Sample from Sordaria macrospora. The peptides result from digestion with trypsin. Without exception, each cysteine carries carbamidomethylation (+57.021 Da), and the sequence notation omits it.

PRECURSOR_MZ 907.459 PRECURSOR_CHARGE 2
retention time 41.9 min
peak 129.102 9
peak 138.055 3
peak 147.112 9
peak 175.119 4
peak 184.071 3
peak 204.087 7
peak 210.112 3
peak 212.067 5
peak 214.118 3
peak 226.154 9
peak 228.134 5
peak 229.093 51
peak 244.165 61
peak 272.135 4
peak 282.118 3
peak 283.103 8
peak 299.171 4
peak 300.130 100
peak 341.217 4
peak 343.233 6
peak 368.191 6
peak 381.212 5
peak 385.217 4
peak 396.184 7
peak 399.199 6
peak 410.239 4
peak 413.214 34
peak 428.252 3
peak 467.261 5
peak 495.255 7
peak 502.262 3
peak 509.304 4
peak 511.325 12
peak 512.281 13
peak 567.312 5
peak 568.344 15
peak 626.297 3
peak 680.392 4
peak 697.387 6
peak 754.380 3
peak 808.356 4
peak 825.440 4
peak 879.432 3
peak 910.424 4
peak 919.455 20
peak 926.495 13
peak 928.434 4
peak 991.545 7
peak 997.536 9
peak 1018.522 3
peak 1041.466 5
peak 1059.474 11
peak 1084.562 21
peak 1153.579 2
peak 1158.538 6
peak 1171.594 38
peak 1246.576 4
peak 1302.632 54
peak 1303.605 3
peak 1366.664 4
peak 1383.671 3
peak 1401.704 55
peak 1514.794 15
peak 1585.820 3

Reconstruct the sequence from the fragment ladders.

Neutral mass 1812.903 Da (precursor m/z 907.459, 2+).

y ladder from the C-terminus, baseline water + proton = 19.018:
y1 147.112: +128.094 = K
y2 244.165: +97.053 = P
y3 343.233: +99.068 = V
y5 511.325: +168.092 = a gap (could be A + P, in either order)
y6 568.344: +57.019 = G
y7 697.387: +129.043 = E
y8 825.440: +128.053 = Q
y9 926.495: +101.055 = T
y10 997.536: +71.041 = A
y11 1084.562: +87.026 = S
y12 1171.594: +87.032 = S
y13 1302.632: +131.038 = M
y14 1401.704: +99.072 = V
y15 1514.794: +113.090 = L/I
y16 1585.820: +71.026 = A
The last y ion falls 228.09 short of MH+, which corresponds to a gap (could be M + P, or N + N, in either order)

The b series goes from the N-terminus, and its starting value is a proton (1.007):
b2 229.093: +228.086 = a gap (could be M + P, or N + N, in either order)
b3 300.130: +71.037 = A
b4 413.214: +113.084 = L/I
b5 512.281: +99.067 = V
b? 1246.576: +734.295 = unidentified residues

Combined: {228.086}ALVMSSATQEG{168.092}VPK. These steps give only the mass of each gap. L stands for leucine or isoleucine, which have the same mass.

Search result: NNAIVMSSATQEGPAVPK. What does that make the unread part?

228.086: NN, 228.086 by calculation
168.092: PA, 168.090 by calculation
Calculated mass 1812.904 Da; observed 1812.903 Da.

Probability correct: 99%
Peak identities:
y1	147.11
y2	244.17
y3	343.23
y5	511.33
y6	568.34
y7	697.39
y8	825.44
y9	926.50
y10	997.54
y11	1084.56
y12	1171.59
y13	1302.63
y14	1401.70
y15	1514.79
y16	1585.82
b2	229.09
b3	300.13
b4	413.21
b5	512.28
b12	1246.58
y1-H2O	129.10
y2-H2O	226.15
y12-H2O	1153.58
b2-NH3	212.07
b3-H2O	282.12
b3-NH3	283.10
b4-NH3	396.18
b5-NH3	495.26
b6-NH3	626.30
a3	272.14
a4	385.22
int NAI	299.17